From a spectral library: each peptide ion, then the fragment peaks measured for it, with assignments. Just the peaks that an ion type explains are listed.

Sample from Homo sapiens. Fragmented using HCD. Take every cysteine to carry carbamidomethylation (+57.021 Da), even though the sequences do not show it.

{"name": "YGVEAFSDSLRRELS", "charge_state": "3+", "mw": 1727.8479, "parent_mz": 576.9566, "peaks": [[136.08, 100, "immonium Y"], [783.40, 83, "y14 2+"], [705.36, 80, "y12 2+"], [640.83, 52, "y11 2+"], [754.89, 34, "y13 2+"], [221.09, 32, "b2"], [605.32, 22, "y10 2+"], [430.75, 22, "y7 2+"], [120.08, 16, "immonium F"], [129.10, 13, "int GV-CO"], [696.35, 13, "y12-H2O 2+"], [193.10, 9, "a2"], [201.12, 9, "y2-H2O"], [531.78, 8, "y9 2+"], [102.06, 7, "immonium E"], [774.40, 7, "y14-H2O 2+"], [320.16, 6, "b3"], [157.10, 4, "int GV"], [1045.53, 4, "y9-NH3"], [229.12, 4, "int VE"], [571.28, 4, "prec-NH3 3+"], [631.83, 3, "y11-H2O 2+"], [286.14, 3, "int GVE"], [745.88, 3, "y13-H2O 2+"]]}
Probability: 99%